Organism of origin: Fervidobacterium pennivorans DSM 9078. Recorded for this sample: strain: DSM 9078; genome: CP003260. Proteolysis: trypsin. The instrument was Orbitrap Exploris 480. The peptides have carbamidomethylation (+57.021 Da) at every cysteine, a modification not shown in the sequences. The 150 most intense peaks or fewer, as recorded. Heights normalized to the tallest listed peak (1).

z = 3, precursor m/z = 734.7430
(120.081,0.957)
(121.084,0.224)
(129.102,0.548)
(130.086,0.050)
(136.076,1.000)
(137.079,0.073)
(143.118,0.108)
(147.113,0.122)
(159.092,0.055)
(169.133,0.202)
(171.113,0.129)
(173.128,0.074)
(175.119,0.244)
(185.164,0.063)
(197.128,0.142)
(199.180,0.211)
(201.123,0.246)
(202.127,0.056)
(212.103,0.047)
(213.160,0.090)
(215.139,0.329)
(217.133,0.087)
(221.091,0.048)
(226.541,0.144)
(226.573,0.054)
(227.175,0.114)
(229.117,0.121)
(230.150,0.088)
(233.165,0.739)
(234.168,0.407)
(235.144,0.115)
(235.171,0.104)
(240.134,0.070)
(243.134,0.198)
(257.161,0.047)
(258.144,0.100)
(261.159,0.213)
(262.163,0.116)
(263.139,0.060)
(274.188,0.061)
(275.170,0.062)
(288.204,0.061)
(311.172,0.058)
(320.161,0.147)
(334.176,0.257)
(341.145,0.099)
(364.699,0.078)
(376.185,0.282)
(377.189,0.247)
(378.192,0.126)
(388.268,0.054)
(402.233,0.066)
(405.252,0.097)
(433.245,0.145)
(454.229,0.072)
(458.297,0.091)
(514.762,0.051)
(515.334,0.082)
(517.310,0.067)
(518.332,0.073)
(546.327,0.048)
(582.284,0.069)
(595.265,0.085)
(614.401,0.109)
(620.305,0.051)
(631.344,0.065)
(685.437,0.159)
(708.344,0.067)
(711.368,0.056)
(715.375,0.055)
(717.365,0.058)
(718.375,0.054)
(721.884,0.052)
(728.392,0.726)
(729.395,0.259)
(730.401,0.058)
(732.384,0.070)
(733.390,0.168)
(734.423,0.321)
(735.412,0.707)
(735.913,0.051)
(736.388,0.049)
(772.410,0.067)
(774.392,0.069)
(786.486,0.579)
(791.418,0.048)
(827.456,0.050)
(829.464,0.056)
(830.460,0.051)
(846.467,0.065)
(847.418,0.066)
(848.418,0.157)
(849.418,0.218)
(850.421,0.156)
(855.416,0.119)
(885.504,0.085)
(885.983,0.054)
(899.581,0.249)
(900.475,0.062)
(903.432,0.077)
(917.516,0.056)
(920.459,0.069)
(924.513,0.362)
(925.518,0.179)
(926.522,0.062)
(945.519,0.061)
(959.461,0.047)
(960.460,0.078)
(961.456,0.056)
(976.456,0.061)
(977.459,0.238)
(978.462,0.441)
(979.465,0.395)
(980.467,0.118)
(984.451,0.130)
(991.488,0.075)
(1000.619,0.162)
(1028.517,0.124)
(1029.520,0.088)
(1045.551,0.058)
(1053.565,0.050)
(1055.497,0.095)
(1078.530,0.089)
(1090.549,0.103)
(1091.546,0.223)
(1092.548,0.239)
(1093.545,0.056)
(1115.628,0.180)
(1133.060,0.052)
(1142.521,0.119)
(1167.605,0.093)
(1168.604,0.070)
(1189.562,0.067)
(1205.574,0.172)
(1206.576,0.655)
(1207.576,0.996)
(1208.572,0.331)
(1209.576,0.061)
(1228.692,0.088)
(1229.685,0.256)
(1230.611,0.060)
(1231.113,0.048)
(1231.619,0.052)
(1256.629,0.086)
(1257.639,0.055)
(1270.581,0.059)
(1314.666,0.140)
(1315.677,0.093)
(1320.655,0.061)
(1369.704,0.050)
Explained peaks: y(1) +K at 147.113, y(2) +Q at 275.170, y(5) +NEL at 631.344, y(6) +P at 728.392, y(6)++ at 364.699, y(7) +V at 827.456, y(8) +P at 924.513, y(9) +E at 1053.565, y(10) +N at 1167.605, y(11) +F at 1314.666, y(12)++ +K at 721.884, y(13)++ +T at 772.410, y(15)++ +LL at 885.504, b(2) +IG at 171.113, b(3) +Y at 334.176, b(4) +V at 433.245, b(5) +L at 546.327, y(1)-H2O at 129.102, y(1)-NH3 at 130.086, y(2)-H2O at 257.161, y(2)-NH3 at 258.144, y(6)-NH3 at 711.368, a(2) at 143.118, a(4) at 405.252, a(5) at 518.332, int(VPN) at 311.172, int(GYV) at 320.161, int(NEP) at 341.145, int(PNEL) at 454.229, int(PNELQ) at 582.284, imm(F) at 120.081, imm(Y) at 136.076, imm(F) isotope at 121.084, imm(Y) isotope at 137.079, y(6) isotope at 729.395, y(6) 2nd isotope at 730.401, y(8) isotope at 925.518, y(8) 2nd isotope at 926.522, y(10) isotope at 1168.604, y(11) isotope at 1315.677
Candidates, best first:
  IGYVLLTKFNEPVPNELQK (very high, 99%)
Chemical formula: C103H164N24O29 | Theoretical neutral mass: 2201.2096 Da | Backbone bonds with an ion: 15 of 18 | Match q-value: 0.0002 | From protein: C-terminal processing peptidase (Ferpe_1946, H9UEQ2) | Protein's organism: Fervidobacterium pennivorans | Observed mass: 2201.207 Da | Order not shown by the fragments: I1-G2, N15-L17